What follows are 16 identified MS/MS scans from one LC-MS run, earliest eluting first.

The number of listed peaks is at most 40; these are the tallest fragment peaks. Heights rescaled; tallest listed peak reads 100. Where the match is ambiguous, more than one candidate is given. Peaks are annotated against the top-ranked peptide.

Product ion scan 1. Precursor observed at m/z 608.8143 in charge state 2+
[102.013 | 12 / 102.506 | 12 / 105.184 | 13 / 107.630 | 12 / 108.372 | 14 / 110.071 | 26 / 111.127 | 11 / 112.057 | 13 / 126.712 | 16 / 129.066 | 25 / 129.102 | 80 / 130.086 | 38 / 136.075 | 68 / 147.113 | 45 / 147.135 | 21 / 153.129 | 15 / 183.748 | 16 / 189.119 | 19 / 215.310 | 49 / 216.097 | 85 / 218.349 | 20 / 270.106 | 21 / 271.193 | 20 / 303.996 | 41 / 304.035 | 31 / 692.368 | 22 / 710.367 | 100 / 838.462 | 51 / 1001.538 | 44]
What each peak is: 147.11 is y1, 710.37 is y6, 838.46 is y7, 216.10 is b2, 129.10 is y1-H2O, 130.09 is y1-NH3, 136.08 is Y immonium
Sequences that fit:
- TNYKGETYLK	highly likely
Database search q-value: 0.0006; Measured neutral mass: 1215.614 Da; Order not shown by the fragments: T1-N2, G5-L9

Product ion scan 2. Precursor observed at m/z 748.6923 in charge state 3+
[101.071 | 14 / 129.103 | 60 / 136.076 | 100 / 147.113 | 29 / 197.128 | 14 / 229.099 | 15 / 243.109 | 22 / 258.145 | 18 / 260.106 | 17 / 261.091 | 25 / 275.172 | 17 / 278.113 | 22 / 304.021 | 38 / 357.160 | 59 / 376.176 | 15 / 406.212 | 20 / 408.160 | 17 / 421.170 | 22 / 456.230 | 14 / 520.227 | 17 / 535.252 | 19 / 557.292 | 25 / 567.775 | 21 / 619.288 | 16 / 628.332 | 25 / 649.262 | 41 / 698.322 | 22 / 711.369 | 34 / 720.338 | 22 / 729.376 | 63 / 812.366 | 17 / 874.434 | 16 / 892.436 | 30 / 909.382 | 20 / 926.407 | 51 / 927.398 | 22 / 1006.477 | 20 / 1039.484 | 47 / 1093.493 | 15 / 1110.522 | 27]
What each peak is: 147.11 is y1, 275.17 is y2, 406.21 is y3, 535.25 is y4, 698.32 is y5, 812.37 is y6, 926.41 is y7, 1039.48 is y8, 1110.52 is y9, 557.29 is b5, 628.33 is b6, 729.38 is b7, 892.44 is b8, 1006.48 is b9, 567.78 is b10²⁺, 129.10 is y1-H2O, 258.15 is y2-NH3, 909.38 is y7-NH3, 1093.49 is y9-NH3, 711.37 is b7-H2O, 874.43 is b8-H2O, 243.11 is NQ internal, 260.11 is MQ internal, 261.09 is EM internal, 278.11 is YN internal, 101.07 is Q immonium, 136.08 is Y immonium
Sequences that fit:
- KVEAEATYNQALNNYEMQK	almost certain
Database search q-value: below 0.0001; Measured neutral mass: 2243.055 Da; Order not shown by the fragments: K1-E5

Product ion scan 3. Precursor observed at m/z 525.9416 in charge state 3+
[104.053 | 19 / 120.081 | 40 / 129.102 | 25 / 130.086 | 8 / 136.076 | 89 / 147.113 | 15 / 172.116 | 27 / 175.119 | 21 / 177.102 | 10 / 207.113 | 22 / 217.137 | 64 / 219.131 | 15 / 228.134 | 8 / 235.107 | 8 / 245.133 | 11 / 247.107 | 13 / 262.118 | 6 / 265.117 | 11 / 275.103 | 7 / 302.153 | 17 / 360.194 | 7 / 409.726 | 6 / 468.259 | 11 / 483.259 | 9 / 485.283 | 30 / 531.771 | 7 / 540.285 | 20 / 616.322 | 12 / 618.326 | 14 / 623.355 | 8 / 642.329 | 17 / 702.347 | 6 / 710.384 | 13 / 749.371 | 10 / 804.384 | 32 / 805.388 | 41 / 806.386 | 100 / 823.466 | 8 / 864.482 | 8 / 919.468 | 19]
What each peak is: 147.11 is y1, 864.48 is y7, 235.11 is b2, 129.10 is y1-H2O, 130.09 is y1-NH3, 207.11 is a2, 120.08 is F immonium, 136.08 is Y immonium
Sequences that fit:
- YAFDSKQEYLALK	highly likely
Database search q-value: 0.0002; Measured neutral mass: 1574.803 Da; Order not shown by the fragments: Y1-A2, F3-K6, Q7-L12
Probably mixed in: MLGMMPNVR [z=2] - 175.12 is y1, 245.13 is b2, 302.15 is b3, 485.28 is y4, 616.32 is y5, 804.38 is y7

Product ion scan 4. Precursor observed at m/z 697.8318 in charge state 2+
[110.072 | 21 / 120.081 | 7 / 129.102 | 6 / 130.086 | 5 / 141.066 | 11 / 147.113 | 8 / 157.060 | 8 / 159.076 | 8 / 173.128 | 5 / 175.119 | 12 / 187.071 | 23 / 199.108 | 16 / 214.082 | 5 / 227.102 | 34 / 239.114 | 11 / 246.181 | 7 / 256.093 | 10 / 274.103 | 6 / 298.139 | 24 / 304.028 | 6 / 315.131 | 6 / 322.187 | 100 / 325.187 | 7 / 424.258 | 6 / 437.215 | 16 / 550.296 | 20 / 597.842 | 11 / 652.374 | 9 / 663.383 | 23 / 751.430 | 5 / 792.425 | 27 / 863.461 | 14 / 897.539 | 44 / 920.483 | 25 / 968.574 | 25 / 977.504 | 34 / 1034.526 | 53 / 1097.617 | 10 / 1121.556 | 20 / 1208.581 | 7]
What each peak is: 175.12 is y1, 322.19 is y2, 437.22 is y3, 550.30 is y4, 663.38 is y5, 792.43 is y6, 863.46 is y7, 920.48 is y8, 977.50 is y9, 1034.53 is y10, 1121.56 is y11, 1208.58 is y12, 187.07 is b2, 274.10 is b3, 256.09 is b3-H2O, 159.08 is a2, 315.13 is GGAE internal, 120.08 is F immonium
Sequences that fit:
- ADSSGGGAEIIDFR	almost certain
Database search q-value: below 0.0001; Measured neutral mass: 1393.649 Da; Order not shown by the fragments: A1-D2

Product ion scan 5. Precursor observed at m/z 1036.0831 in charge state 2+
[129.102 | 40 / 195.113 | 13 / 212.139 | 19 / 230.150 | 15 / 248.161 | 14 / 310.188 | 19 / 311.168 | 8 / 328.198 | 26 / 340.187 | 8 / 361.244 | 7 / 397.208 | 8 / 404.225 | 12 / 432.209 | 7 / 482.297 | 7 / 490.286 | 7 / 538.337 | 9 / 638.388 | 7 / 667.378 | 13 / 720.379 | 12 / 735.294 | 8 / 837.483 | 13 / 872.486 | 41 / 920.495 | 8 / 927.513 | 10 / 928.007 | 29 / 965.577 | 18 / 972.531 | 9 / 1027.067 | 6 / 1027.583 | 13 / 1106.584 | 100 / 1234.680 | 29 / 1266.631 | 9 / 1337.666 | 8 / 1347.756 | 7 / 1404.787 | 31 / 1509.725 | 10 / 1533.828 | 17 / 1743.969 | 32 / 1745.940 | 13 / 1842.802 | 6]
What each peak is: 404.23 is y4, 1106.58 is y10, 1234.68 is y11, 1347.76 is y12, 1404.79 is y13, 1533.83 is y14, 1743.97 is y16, 872.49 is y16²⁺, 328.20 is b3, 538.34 is b5, 667.38 is b6, 837.48 is b8, 965.58 is b9, 927.51 is y17-H2O²⁺, 928.01 is y17-NH3²⁺, 310.19 is b3-H2O, 311.17 is b3-NH3, 1027.07 is parent-H2O²⁺, 340.19 is PIE internal, 397.21 is PIEG internal, 638.39 is PIEGLK internal
Sequences that fit:
- KAQPIEGLKPYSLLETAGR	highly likely
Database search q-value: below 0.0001; Measured neutral mass: 2070.152 Da; Order not shown by the fragments: K1-Q3, P4-I5, P10-E15, T16-R19

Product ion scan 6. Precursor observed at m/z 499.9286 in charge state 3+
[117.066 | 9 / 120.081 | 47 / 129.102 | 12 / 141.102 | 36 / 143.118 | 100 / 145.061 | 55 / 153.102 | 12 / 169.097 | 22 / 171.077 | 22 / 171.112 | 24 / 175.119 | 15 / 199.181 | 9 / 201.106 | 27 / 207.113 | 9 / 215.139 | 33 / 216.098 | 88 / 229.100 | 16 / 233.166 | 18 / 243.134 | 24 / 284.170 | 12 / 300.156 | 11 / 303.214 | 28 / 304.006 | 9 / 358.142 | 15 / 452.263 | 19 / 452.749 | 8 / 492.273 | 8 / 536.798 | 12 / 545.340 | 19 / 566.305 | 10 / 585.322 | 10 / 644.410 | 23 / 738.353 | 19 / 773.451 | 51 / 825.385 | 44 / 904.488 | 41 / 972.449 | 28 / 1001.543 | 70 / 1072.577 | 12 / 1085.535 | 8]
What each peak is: 284.17 is y2, 452.26 is y4, 566.31 is y5, 738.35 is y7, 825.39 is y8, 972.45 is y9, 1085.54 is y10, 171.11 is b2, 300.16 is b3, 129.10 is y1-H2O, 153.10 is b2-H2O, 143.12 is a2, 120.08 is F immonium
Sequences that fit:
- GIEILFSGDNPAHK	almost certain
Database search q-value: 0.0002; Measured neutral mass: 1496.764 Da; Order not shown by the fragments: G1-I2, G8-D9, P11-A12, H13-K14
Probably mixed in: SGALPAPMEVLEKR [z=3] - 145.06 is b2, 175.12 is y1, 216.10 is b3, 303.21 is y2, 545.34 is y4, 644.41 is y5, 773.45 is y6, 904.49 is y7, 1001.54 is y8, 1072.58 is y9

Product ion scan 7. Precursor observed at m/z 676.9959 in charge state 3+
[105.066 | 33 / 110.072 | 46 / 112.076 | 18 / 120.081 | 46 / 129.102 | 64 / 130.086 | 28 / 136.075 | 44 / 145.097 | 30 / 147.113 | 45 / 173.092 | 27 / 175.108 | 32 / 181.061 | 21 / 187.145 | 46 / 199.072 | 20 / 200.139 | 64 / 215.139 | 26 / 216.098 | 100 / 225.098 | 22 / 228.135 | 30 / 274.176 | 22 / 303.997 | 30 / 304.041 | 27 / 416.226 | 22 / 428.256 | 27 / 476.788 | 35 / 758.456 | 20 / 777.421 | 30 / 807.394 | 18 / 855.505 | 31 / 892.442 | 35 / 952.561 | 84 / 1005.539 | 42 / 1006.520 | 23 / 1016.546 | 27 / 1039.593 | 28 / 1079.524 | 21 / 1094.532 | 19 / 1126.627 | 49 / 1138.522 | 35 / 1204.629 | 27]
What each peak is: 147.11 is y1, 777.42 is y6, 892.44 is y7, 1005.54 is y8, 1204.63 is y10, 216.10 is b2, 129.10 is y1-H2O, 130.09 is y1-NH3, 200.14 is y3-NH3²⁺, 199.07 is b2-NH3, 120.08 is F immonium
Sequences that fit:
- SQIFDSM(ox)AQIDMETLRK	highly likely
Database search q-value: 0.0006; Measured neutral mass: 2027.966 Da; Order not shown by the fragments: S1-Q2, I3-M7, A8-Q9, M12-R16

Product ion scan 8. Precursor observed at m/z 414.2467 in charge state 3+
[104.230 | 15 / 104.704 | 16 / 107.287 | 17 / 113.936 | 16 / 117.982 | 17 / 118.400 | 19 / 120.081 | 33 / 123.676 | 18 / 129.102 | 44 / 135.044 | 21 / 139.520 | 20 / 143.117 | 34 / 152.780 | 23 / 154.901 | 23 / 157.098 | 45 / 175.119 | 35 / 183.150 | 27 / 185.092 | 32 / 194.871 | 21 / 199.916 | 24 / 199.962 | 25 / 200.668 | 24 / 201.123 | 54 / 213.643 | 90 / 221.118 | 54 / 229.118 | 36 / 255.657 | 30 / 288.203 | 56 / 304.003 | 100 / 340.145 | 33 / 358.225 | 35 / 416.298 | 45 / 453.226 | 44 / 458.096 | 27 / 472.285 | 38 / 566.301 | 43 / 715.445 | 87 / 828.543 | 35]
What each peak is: 175.12 is y1, 416.30 is y3, 715.45 is y6, 358.23 is y6²⁺, 472.29 is y8²⁺, 185.09 is b2, 157.10 is a2
Sequences that fit:
- SPLDLGEILKR	almost certain
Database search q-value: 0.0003; Measured neutral mass: 1239.718 Da; Order not shown by the fragments: S1-P2, D4-L5, G6-I8, L9-K10

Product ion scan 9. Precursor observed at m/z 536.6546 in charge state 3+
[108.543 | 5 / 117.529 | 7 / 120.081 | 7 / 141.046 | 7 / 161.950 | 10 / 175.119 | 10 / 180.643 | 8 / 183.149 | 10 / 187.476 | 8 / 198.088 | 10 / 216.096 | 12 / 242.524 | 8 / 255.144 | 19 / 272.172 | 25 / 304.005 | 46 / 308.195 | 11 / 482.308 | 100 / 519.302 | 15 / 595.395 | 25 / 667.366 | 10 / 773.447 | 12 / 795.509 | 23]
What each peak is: 175.12 is y1, 272.17 is y2, 482.31 is y4, 595.40 is y5, 795.51 is y7, 216.10 is b2, 255.14 is y2-NH3, 198.09 is b2-H2O, 308.20 is PLP internal
Sequences that fit:
- TNATIIAQSLLPLPR	highly likely
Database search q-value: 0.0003; Measured neutral mass: 1606.942 Da; Order not shown by the fragments: T1-N2, A3-Q8, S9-L10, P12-L13

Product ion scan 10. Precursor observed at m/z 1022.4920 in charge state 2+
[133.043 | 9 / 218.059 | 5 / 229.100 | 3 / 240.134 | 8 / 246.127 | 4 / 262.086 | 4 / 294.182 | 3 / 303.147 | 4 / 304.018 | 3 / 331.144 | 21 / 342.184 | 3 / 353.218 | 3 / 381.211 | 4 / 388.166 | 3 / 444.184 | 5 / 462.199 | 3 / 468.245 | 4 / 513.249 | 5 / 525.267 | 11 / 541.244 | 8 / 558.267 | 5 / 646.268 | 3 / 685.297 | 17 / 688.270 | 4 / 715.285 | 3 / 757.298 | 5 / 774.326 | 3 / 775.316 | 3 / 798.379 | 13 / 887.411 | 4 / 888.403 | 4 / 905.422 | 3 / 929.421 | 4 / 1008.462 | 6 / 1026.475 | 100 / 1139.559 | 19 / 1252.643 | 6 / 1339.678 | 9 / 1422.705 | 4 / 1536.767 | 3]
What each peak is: 294.18 is y2, 381.21 is y3, 468.25 is y4, 525.27 is y5, 685.30 is y6, 798.38 is y7, 929.42 is y8, 1026.48 is y9, 1139.56 is y10, 1252.64 is y11, 1339.68 is y12, 331.14 is b3, 558.27 is b5, 905.42 is b8, 1008.46 is y9-H2O, 1422.71 is y13-CH4SO, 541.24 is b5-NH3, 774.33 is b7-H2O, 775.32 is b7-NH3, 887.41 is b8-H2O, 888.40 is b8-NH3, 303.15 is a3, 218.06 is GC(cam) internal, 229.10 is PM internal, 262.09 is NM(ox) internal, 342.18 is IPM internal, 388.17 is C(cam)LN internal, 462.20 is LNM(ox)S internal, 646.27 is PMLC(cam)GS internal, 133.04 is C(cam) immonium
Sequences that fit:
- IGC(cam)LNM(ox)SLIPMLC(cam)GSSFK	almost certain
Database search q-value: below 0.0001; Measured neutral mass: 2042.969 Da; Order not shown by the fragments: I1-C3, L4-N5, F17-K18

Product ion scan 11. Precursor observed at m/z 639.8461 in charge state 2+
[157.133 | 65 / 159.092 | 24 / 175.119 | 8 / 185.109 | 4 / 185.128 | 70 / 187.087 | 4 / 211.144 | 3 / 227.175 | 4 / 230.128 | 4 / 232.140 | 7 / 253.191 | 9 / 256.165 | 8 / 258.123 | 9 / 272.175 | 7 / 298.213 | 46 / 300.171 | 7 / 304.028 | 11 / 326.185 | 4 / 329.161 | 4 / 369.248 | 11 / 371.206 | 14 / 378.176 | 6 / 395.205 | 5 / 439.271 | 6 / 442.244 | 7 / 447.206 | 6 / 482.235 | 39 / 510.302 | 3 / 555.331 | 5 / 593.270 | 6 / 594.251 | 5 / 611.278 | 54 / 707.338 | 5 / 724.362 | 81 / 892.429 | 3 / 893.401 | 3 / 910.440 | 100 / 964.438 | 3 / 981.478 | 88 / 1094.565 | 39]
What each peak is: 175.12 is y1, 232.14 is y2, 395.21 is y3, 482.24 is y4, 611.28 is y5, 724.36 is y6, 910.44 is y7, 981.48 is y8, 1094.57 is y9, 185.13 is b2, 298.21 is b3, 369.25 is b4, 555.33 is b5, 378.18 is y3-NH3, 593.27 is y5-H2O, 594.25 is y5-NH3, 707.34 is y6-NH3, 892.43 is y7-H2O, 447.21 is y7-NH3²⁺, 157.13 is a2, 227.18 is LL internal, 230.13 is AW-CO internal, 258.12 is AW internal, 272.18 is WL-CO internal, 300.17 is WL internal, 371.21 is LAW internal, 159.09 is W immonium
Sequences that fit:
- ALLAWLESYGR	almost certain
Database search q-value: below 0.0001; Measured neutral mass: 1277.678 Da; Order not shown by the fragments: A1-L2

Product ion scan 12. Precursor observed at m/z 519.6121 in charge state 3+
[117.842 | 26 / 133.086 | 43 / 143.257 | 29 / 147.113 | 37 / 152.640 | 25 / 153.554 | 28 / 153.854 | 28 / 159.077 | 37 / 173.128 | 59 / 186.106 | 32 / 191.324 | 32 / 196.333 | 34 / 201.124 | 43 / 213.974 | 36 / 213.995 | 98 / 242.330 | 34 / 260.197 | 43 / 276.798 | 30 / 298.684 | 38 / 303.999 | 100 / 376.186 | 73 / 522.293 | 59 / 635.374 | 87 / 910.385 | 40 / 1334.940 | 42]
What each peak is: 147.11 is y1, 260.20 is y2, 522.29 is y4, 635.37 is y5, 159.08 is b2, 376.19 is IFD internal
Sequences that fit:
- SAEYATVSLIFDIK	highly likely
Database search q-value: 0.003; Measured neutral mass: 1555.814 Da; Order not shown by the fragments: S1-A2, E3-L9, F11-D12

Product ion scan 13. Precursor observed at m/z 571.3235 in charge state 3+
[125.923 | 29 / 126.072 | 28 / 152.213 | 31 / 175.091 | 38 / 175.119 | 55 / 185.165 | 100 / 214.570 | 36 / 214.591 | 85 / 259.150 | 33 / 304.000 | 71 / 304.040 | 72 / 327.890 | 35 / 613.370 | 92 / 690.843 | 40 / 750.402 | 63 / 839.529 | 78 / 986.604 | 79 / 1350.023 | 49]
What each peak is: 175.12 is y1, 613.37 is y5, 839.53 is y7, 986.60 is y8, 750.40 is y13²⁺, 185.17 is a2
Sequences that fit:
- VLDGGFHFIIPIIDR	highly likely
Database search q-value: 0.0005; Measured neutral mass: 1710.949 Da; Order not shown by the fragments: V1-L2, D3-H7, P11-D14

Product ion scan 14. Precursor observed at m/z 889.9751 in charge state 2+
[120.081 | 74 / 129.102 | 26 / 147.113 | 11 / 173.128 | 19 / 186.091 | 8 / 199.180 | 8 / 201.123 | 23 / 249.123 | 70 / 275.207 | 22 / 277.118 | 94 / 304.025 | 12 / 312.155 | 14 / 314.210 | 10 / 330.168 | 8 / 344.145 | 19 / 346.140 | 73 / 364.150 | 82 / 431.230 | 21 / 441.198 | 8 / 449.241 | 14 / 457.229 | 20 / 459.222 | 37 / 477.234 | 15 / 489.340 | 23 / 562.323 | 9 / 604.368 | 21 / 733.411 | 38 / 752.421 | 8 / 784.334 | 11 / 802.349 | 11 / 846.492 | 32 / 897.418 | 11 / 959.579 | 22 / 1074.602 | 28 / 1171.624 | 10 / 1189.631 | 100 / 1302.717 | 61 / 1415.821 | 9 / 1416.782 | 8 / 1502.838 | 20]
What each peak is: 147.11 is y1, 275.21 is y2, 489.34 is y4, 604.37 is y5, 733.41 is y6, 846.49 is y7, 959.58 is y8, 1074.60 is y9, 1189.63 is y10, 1302.72 is y11, 1502.84 is y13, 277.12 is b2, 364.15 is b3, 477.23 is b4, 129.10 is y1-H2O, 1171.62 is y10-H2O, 346.14 is b3-H2O, 459.22 is b4-H2O, 249.12 is a2, 449.24 is a4, 173.13 is SL-CO internal, 201.12 is SL internal, 312.16 is ESL-H2O internal, 314.21 is SLI internal, 330.17 is ESL internal, 344.15 is IDD internal, 457.23 is LIDD internal, 120.08 is F immonium
Sequences that fit:
- FESLIDDLIEDTIKK	almost certain
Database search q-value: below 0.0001; Measured neutral mass: 1777.936 Da; Order not shown by the fragments: F1-E2, T12-I13

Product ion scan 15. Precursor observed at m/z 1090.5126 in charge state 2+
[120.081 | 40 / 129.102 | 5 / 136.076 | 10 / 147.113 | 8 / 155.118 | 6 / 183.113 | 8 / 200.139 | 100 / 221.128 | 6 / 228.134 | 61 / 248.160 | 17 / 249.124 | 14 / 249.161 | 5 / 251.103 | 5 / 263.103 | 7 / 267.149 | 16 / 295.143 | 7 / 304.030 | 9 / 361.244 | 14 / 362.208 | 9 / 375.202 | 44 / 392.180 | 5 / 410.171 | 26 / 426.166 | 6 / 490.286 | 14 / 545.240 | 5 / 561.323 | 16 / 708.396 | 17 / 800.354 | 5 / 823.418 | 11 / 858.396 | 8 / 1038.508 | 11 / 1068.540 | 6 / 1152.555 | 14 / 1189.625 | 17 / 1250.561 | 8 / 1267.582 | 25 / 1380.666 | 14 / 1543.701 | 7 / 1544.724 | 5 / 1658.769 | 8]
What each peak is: 147.11 is y1, 248.16 is y2, 361.24 is y3, 490.29 is y4, 561.32 is y5, 708.40 is y6, 823.42 is y7, 1038.51 is y9, 1152.56 is y10, 1267.58 is y11, 1380.67 is y12, 1658.77 is y14, 228.13 is b2, 375.20 is b3, 800.35 is b6, 129.10 is y1-H2O, 1250.56 is y11-NH3, 200.14 is a2, 263.10 is FD internal, 267.15 is FF-CO internal, 295.14 is FF internal, 392.18 is DYL internal, 410.17 is FFD internal, 426.17 is FDY internal, 120.08 is F immonium, 136.08 is Y immonium
Sequences that fit:
- NIFFDYLDNSQDFAELTK	almost certain
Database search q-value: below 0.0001; Measured neutral mass: 2179.011 Da; Order not shown by the fragments: N1-I2, D5-Y6, S10-Q11

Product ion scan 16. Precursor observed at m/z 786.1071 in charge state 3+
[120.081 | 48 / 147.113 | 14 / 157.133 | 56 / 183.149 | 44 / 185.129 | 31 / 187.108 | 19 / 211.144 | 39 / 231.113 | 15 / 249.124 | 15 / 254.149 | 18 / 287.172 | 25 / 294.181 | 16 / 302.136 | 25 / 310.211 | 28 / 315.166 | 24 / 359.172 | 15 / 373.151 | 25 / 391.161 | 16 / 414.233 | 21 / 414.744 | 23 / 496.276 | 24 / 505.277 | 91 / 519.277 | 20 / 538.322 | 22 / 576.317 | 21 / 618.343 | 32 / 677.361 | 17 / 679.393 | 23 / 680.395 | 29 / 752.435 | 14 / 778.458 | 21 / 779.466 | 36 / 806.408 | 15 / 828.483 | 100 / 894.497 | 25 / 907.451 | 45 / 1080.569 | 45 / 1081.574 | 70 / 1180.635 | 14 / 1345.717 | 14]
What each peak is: 147.11 is y1, 294.18 is y2, 505.28 is y4, 576.32 is y5, 677.36 is y6, 806.41 is y7, 907.45 is y8, 185.13 is b2, 254.15 is b3-H2O, 157.13 is a2, 302.14 is SVD internal, 310.21 is VPL internal, 359.17 is PNF internal, 538.32 is PLVVE internal, 120.08 is F immonium
Sequences that fit:
- AISVDVPLVVELTITETAPNFK	highly likely
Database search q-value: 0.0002; Measured neutral mass: 2355.299 Da; Order not shown by the fragments: A1-I2, S3-I14, P19-N20

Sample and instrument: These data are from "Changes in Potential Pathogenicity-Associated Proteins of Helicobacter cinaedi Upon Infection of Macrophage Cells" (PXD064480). This sample is of Helicobacter cinaedi CCUG 18818 = ATCC BAA-847 origin. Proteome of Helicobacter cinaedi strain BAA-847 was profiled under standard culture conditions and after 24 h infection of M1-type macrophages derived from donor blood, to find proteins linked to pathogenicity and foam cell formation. The sample: strain: ATCC BAA-847. Proteins were cut into peptides with trypsin. Spectrometer: Q Exactive HF.